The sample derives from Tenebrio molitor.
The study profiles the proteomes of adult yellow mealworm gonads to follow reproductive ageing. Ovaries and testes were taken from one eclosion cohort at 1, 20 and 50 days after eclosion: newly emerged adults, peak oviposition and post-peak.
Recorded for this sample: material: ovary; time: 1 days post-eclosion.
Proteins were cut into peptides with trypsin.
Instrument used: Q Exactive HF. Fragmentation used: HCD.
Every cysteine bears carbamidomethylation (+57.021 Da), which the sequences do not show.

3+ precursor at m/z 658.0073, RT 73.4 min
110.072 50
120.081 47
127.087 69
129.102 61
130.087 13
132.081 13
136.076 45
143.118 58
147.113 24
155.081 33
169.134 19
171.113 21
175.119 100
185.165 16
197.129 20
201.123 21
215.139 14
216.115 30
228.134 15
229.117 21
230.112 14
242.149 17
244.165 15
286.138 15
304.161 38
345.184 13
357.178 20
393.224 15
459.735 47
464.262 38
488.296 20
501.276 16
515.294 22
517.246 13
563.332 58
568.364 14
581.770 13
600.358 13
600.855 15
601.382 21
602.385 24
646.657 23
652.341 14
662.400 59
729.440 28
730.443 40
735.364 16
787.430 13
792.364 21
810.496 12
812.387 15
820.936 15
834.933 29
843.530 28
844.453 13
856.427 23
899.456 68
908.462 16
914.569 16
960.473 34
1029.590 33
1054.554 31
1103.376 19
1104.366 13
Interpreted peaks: none made
First choice: no confident match
Measured neutral mass: 1971.000 Da